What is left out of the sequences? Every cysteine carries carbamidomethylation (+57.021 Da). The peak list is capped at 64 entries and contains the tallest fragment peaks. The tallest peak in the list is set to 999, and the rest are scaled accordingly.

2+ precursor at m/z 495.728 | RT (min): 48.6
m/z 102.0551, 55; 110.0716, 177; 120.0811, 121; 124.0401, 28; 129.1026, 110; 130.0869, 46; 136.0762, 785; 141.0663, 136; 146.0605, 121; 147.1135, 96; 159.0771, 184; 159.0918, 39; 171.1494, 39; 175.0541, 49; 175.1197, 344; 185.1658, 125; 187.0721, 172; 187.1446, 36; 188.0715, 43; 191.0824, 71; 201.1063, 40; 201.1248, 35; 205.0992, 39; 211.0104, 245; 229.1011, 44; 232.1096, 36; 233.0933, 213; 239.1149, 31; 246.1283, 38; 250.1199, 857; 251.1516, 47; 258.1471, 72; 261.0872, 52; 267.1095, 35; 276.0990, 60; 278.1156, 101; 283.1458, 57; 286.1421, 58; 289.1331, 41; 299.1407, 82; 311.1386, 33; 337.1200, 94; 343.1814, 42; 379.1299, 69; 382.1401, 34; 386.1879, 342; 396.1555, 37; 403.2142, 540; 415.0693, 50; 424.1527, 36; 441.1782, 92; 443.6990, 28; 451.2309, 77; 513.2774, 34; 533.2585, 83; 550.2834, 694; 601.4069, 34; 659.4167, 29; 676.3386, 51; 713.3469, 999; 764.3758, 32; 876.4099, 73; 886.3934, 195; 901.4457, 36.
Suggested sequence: NYYFPMR
Chance of being right: 0.99
Modified residues: none; Formula: C47H63N11O11S; Explained intensity: 61%; Bond coverage: 5 of 6; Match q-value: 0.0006; Source protein: Coagulation factor XIII B chain isoform X1 (F13B, A0A6J2EMU4); Protein positions: 44-50; Organism: Zalophus californianus; Measured neutral mass: 989.441 Da; Order taken from the database: P5-M6
Matched peaks: 120.0811 -> imm. F | 136.0762 -> imm. Y | 175.1197 -> y1 | 201.1063 -> internal PM-CO | 229.1011 -> internal PM | 250.1199 -> a2 | 261.0872 -> b2-NH3 | 278.1156 -> b2 | 283.1458 -> internal YF-CO | 289.1331 -> y2-NH3 | 311.1386 -> internal YF | 386.1879 -> y3-NH3 | 403.2142 -> y3 | 424.1527 -> b3-NH3 | 441.1782 -> b3 | 533.2585 -> y4-NH3 | 550.2834 -> y4 | 713.3469 -> y5 | 876.4099 -> y6

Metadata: This sample is of Zalophus californianus origin. The sample: material: plasma, undepleted. The protein sample was treated with trypsin for digestion. Instrument: Orbitrap Fusion Lumos.